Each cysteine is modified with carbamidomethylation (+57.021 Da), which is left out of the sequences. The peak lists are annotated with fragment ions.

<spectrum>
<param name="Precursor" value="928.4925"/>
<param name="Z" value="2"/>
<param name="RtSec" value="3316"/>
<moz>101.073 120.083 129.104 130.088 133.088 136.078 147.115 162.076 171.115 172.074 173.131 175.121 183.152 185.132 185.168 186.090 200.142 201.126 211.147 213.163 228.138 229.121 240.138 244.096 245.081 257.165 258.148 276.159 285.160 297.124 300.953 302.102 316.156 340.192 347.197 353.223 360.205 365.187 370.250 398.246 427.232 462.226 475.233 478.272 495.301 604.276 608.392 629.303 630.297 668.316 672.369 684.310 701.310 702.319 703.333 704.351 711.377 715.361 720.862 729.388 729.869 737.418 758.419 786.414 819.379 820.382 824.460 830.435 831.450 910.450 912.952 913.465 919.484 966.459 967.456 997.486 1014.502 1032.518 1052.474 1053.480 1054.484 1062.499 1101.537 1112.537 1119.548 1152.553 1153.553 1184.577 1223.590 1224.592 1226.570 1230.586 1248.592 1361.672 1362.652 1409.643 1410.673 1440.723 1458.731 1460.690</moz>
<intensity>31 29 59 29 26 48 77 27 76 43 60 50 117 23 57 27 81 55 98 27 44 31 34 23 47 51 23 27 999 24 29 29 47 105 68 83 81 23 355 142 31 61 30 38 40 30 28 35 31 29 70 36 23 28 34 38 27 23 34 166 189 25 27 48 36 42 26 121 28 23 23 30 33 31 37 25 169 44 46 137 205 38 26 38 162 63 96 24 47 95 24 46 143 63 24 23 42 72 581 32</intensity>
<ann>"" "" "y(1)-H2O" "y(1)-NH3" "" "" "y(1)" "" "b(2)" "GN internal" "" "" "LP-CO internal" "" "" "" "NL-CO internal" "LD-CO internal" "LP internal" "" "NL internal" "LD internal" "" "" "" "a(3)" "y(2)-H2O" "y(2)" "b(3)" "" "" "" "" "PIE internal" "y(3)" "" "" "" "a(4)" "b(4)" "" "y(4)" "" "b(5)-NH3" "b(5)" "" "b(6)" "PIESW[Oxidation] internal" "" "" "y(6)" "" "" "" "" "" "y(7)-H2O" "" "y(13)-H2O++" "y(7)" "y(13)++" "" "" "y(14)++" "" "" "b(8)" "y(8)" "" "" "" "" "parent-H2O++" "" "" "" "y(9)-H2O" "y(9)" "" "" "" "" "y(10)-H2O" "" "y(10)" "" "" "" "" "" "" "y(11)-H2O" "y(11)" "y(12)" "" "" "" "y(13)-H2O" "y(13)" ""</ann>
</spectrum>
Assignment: IGNLPIESW[Oxidation]TGPLDAEK [0.90]
Chemical formula: C83H130N20O28; Calculated mass: 1854.9363 Da; Precursor mass error: +18.4 ppm; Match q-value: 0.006; Protein: L-lactate dehydrogenase (ldh, A0A2X0QQL6); Protein positions: 193-209; Organism: Brochothrix thermosphacta; Observed mass: 1854.970 Da; Residues the ladder does not order: I1-G2, P12-L13

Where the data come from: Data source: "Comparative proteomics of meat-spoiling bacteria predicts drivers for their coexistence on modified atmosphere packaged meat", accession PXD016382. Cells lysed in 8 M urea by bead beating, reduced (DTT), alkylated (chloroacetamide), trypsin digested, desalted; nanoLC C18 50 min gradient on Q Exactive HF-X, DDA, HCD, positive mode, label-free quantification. Sample details: material: bacterial cells; medium: meat simulation medium; time: exponential growth phase. Proteins were proteolysed with trypsin. MS instrument: Q Exactive HF-X | fragmentation: HCD.